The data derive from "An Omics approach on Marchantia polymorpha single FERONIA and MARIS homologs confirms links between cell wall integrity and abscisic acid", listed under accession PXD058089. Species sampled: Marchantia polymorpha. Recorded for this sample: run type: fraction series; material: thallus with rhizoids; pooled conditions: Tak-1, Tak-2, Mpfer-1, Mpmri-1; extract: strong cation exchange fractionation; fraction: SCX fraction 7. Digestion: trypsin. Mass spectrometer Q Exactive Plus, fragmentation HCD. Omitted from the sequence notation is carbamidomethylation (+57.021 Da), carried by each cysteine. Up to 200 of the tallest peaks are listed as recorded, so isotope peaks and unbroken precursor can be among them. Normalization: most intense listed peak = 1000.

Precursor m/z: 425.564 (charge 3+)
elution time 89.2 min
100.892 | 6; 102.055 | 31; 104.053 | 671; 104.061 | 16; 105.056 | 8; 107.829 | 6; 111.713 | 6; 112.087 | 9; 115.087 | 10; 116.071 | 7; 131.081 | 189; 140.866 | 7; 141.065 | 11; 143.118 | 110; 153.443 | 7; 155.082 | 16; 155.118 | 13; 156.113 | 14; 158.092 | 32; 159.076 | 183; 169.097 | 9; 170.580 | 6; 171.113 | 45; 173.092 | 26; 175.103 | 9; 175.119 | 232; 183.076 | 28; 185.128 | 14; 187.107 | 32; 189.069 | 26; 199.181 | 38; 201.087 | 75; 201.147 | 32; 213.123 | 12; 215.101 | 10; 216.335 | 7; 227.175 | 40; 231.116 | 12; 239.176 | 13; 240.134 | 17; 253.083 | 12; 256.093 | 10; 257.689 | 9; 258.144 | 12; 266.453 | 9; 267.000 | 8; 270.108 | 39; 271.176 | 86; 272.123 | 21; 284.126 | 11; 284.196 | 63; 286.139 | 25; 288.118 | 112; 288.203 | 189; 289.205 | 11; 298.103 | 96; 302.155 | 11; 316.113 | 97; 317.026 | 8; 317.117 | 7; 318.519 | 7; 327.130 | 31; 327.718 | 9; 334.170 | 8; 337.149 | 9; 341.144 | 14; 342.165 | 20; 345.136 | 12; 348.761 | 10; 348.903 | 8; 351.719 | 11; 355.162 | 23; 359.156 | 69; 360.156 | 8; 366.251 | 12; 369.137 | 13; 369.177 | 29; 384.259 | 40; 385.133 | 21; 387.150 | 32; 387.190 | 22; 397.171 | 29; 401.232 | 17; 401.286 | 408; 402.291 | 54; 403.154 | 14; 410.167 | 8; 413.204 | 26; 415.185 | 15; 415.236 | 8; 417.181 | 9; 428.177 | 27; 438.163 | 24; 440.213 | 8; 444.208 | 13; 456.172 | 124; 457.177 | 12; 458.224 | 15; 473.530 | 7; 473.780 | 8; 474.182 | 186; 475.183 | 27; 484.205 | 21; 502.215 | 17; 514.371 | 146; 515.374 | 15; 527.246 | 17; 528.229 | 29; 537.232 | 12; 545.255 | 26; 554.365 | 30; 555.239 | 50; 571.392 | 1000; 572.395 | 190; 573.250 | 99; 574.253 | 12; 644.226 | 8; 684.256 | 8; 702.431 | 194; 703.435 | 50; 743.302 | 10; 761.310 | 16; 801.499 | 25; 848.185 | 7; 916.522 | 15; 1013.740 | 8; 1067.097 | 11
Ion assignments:
- 102.055: imm(E)
- 104.053: imm(M)
- 105.056: imm(M) M+1
- 112.087: imm(R-NH3)
- 131.081: a2
- 141.065: b2-H2O
- 143.118: int(GL-CO)
- 158.092: y1-NH3
- 159.076: b2
- 171.113: int(GL)
- 173.092: int(AE-CO)
- 175.119: y1
- 183.076: int(AE-H2O)
- 187.107: int(DV-CO)
- 189.069: int(MG)
- 199.181: int(LL-CO)
- 201.087: int(AE)
- 201.147: y3^2
- 215.101: int(DV)
- 227.175: int(LL)
- 231.116: int(VM)
- 257.689: y4^2
- 270.108: b3-H2O
- 271.176: y2-NH3
- 272.123: int(AEA)
- 284.196: int(GLL)
- 286.139: int(ADV)
- 288.118: b3
- 288.203: y2
- 289.205: y2 M+1
- 298.103: int(EAD-H2O)
- 302.155: int(MGL)
- 316.113: int(EAD)
- 317.117: int(EAD) M+1
- 341.144: b4-H2O
- 351.719: y6^2
- 359.156: b4
- 360.156: b4 M+1
- 384.259: y3-NH3
- 387.150: int(AEAD)
- 401.286: y3
- 402.291: y3 M+1
- 415.185: int(EADV)
- 415.236: int(MGLL)
- 417.181: int(ADVM)
- 456.172: b5-H2O
- 457.177: b5-H2O M+1
- 474.182: b5
- 475.183: b5 M+1
- 514.371: y4
- 515.374: y4 M+1
- 545.255: a6
- 554.365: y5-NH3
- 555.239: b6-H2O
- 571.392: y5
- 572.395: y5 M+1
- 573.250: b6
- 574.253: b6 M+1
- 702.431: y6
- 703.435: y6 M+1
- 743.302: b8-H2O
- 761.310: b8
- 801.499: y7
- 916.522: y8
Possible sequences: {"SAEADVMGLLLR": 0.99}
Elemental formula: C54H95N15O18S; Theoretical neutral mass: 1273.6700 Da; Backbone bonds with an ion: 10 of 11; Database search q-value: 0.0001; From protein: ATP-dependent Clp protease proteolytic subunit (AXG93_154s1140, A0A176VID4); Protein positions: 103-114; Precursor neutral mass: 1273.670 Da